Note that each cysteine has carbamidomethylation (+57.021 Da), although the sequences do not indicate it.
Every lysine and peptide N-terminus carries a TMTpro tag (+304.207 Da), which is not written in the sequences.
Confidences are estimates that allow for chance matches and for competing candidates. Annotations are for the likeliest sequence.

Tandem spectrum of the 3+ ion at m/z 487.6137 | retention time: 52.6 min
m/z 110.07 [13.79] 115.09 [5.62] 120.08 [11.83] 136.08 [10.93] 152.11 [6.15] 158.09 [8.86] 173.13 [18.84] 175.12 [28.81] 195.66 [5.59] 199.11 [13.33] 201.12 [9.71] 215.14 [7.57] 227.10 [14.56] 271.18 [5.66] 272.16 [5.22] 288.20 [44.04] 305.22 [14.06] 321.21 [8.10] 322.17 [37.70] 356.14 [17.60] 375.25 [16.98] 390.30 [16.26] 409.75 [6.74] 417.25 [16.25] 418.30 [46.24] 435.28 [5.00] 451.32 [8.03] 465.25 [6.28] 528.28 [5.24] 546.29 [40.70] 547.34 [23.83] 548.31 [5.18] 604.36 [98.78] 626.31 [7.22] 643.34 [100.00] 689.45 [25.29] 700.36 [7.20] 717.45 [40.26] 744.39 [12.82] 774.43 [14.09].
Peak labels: 158.09 (y1-NH3), 175.12 (y1), 199.11 (internal TP), 215.14 (internal LT), 227.10 (internal PE), 271.18 (y2-NH3), 272.16 (internal GLT), 288.20 (y2), 305.22 (intact tag), 322.17 (y5^2+), 356.14 (internal PEE), 390.30 (a1), 417.25 (y3), 418.30 (b1), 528.28 (y4-H2O), 546.29 (y4), 547.34 (b2), 604.36 (b3), 626.31 (y5-NH3), 643.34 (y5), 689.45 (a4), 717.45 (b4), 744.39 (y6)
Putative peptide: IEGLTPEEIR, 0.99
Calculated mass: 1459.8207 Da
Cleavages seen: 9 of 9
Protein: Katanin p60 ATPase-containing subunit A1 (KATNA1, O75449)
Protein positions: 437-446
Stretches of unproven order: none

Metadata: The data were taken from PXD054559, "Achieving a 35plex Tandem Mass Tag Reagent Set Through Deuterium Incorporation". Sample: Homo sapiens. Proteins were cut into peptides with trypsin. The method of fragmentation was HCD.